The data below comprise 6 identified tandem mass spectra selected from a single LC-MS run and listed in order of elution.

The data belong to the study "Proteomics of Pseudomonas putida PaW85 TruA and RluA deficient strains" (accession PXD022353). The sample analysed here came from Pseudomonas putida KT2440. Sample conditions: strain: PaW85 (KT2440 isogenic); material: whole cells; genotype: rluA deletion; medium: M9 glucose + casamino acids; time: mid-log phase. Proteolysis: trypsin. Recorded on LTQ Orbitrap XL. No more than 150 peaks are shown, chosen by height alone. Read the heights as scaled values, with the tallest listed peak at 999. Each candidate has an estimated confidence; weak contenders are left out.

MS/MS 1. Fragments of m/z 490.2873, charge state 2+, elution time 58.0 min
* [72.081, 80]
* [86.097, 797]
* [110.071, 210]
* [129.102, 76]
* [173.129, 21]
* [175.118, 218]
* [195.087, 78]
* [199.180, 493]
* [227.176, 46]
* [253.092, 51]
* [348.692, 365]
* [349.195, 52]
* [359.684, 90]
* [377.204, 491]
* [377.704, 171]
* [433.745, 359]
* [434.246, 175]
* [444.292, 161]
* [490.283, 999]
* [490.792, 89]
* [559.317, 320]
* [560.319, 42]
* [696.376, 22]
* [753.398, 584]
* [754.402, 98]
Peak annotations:
  175.118 y1 +R
  444.292 y4 +AVV
  559.317 y5 +D
  696.376 y6 +H
  348.692 y6^2
  753.398 y7 +G
  377.204 y7^2
  433.745 y8^2 +L
  227.176 b2 +LL
  199.180 a2
  490.283 precursor^2
  195.087 internal GH
  253.092 internal HD
  72.081 immonium V
  86.097 immonium L/I
  110.071 immonium H
  349.195 y6^2 13C
  377.704 y7^2 13C
  434.246 y8^2 13C
  560.319 y5 13C
  754.402 y7 13C
Ranking:
  LLGHDAVVR [0.99]
Modifications: none; Error: -1.0 ppm; Intensity explained: 95%; From protein: Pyrroline-5-carboxylate reductase (proC, Q88GE6); Residues the ladder does not order: A6-V8

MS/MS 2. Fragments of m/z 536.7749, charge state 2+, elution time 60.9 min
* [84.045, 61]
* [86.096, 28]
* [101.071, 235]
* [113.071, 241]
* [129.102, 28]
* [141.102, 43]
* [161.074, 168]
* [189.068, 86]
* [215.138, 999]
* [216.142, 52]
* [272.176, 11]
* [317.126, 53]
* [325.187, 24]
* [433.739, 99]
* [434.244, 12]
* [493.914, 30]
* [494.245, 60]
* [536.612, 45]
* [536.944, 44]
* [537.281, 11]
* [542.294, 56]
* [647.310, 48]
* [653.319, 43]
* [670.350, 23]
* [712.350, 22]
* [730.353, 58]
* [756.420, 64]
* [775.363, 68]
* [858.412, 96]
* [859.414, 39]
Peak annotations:
  215.138 y2 +PV
  756.420 y7
  189.068 b2 +GM
  317.126 b3 +Q
  730.353 b7
  858.412 b8 +Q
  325.187 y3-H2O
  433.739 y8-H2O^2
  161.074 a2
  84.045 immonium Q-NH3
  101.071 immonium Q
  216.142 y2 13C
  434.244 y8-H2O^2 13C
  859.414 b8 13C
Ranking:
  GMQADKVQPV [0.90]
Modifications: none; Error: -2.8 ppm; Intensity explained: 72%; Residues the ladder does not order: G1-M2, A4-V7, P9-V10

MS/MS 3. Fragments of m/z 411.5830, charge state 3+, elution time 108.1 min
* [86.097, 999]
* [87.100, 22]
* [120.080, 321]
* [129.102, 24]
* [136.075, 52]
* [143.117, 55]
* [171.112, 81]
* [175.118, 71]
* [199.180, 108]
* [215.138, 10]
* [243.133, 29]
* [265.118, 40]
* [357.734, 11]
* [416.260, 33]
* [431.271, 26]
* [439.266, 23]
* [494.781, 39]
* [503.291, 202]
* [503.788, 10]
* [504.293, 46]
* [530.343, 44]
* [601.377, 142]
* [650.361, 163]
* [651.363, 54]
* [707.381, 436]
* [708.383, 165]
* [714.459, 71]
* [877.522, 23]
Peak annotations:
  175.118 y1 +R
  431.271 y3 +QK
  530.343 y4 +V
  601.377 y5 +A
  714.459 y6 +L
  357.734 y6^2
  877.522 y7 +Y
  439.266 y7^2
  494.781 y8-H2O^2
  199.180 a2
  143.117 internal AV-CO
  171.112 internal AV
  215.138 internal LE-CO
  243.133 internal LE
  86.097 immonium L/I
  136.075 immonium Y
  87.100 immonium L/I 13C
Ranking:
  ILEYLAVQKR [0.99]
Modifications: none; Error: -1.4 ppm; Intensity explained: 55%; From protein: Lon protease (lon-II, Q88KI8); Residues the ladder does not order: I1-E3, Q8-K9

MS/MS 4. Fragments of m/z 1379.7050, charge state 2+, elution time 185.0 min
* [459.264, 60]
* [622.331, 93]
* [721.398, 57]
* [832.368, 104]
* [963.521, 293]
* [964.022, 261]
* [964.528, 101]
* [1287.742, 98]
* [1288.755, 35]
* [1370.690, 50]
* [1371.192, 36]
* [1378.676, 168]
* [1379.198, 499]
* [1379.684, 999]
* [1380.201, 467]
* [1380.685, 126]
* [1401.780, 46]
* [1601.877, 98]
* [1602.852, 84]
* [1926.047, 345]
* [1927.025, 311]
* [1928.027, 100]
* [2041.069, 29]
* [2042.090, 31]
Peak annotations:
  459.264 y5
  622.331 y6 +Y
  721.398 y7 +V
  1287.742 y12
  1401.780 y13 +N
  1601.877 y15 +AE
  1926.047 y18 +PQV
  963.521 y18^2
  2041.069 y19 +D
  832.368 b7
  1370.690 precursor-NH3^2
  1379.198 precursor^2
  964.022 y18^2 13C
  964.528 y18^2 13C2
  1288.755 y12 13C
  1371.192 precursor-NH3^2 13C
Ranking:
  MLMNNLDPQVAENPKELVVYGGIGR picked at isotope +1 [0.90]
Modifications: none; Intensity explained: 49%; Residues the ladder does not order: M1-L6, P8-V10, A11-E12, P14-V18, G21-R25

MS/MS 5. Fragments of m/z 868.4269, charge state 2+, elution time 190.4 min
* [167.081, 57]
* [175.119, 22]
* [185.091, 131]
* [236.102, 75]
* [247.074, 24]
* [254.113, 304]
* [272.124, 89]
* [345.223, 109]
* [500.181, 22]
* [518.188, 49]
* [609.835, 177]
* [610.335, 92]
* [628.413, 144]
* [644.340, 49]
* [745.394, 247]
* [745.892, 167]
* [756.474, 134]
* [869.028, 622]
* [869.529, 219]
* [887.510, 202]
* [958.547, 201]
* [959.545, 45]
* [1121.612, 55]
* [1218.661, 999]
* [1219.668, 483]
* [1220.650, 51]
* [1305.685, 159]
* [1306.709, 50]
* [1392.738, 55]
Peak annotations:
  175.119 y1 +R
  345.223 y3 +GL
  628.413 y6 +GLI
  756.474 y7 +Q
  887.510 y8 +M
  958.547 y9 +A
  1121.612 y10 +Y
  1218.661 y11 +P
  609.835 y11^2
  1305.685 y12 +S
  1392.738 y13 +S
  745.394 y14^2 +P
  247.074 b2 +MD
  518.188 b5 +PSS
  644.340 y12-H2O^2
  500.181 b5-H2O
  167.081 internal PS-H2O
  185.091 internal PS
  254.113 internal PSS-H2O
  272.124 internal PSS
  610.335 y11^2 13C
  745.892 y14^2 13C
  959.545 y9 13C
  1219.668 y11 13C
Ranking:
  MDPSSPYAMQGLIGLR [0.99]
Modifications: none; Error: -2.3 ppm; Intensity explained: 80%; From protein: Phosphoglucomutase (pgm, Q88GY7); Residues the ladder does not order: M1-D2, G11-I13, G14-L15

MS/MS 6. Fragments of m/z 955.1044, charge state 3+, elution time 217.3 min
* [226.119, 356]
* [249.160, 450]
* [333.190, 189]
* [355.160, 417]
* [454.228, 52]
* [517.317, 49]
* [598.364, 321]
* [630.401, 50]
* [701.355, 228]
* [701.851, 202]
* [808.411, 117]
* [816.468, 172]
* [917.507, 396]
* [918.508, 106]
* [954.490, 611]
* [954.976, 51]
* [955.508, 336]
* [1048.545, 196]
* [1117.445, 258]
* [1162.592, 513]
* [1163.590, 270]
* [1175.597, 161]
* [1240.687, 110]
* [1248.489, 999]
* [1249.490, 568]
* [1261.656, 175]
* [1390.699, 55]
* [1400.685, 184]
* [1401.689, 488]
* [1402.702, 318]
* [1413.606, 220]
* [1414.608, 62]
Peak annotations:
  333.190 y2 +WK
  517.317 y4 +AL
  630.401 y5 +I
  816.468 y7 +AD
  917.507 y8 +T
  1048.545 y9 +M
  1162.592 y10 +N
  1261.656 y11 +V
  1390.699 y12 +E
  808.411 y14^2 +PQ
  1117.445 b9
  1248.489 b10 +M
  249.160 a2
  226.119 internal PQ
  355.160 internal PQE
  454.228 internal PQEV
  918.508 y8 13C
  1163.590 y10 13C
  1249.490 b10 13C
Ranking:
  YLDGC[+57.0215]ANHWMPQEVNMTADIALWK [0.90]
Modifications: carbamidomethylation on C5; Error: -0.5 ppm; Intensity explained: 62%; From protein: Ribonucleoside-diphosphate reductase subunit beta (nrdB, Q88NN0); Residues the ladder does not order: Y1-W9, P11-Q12, A18-D19, A21-L22, W23-K24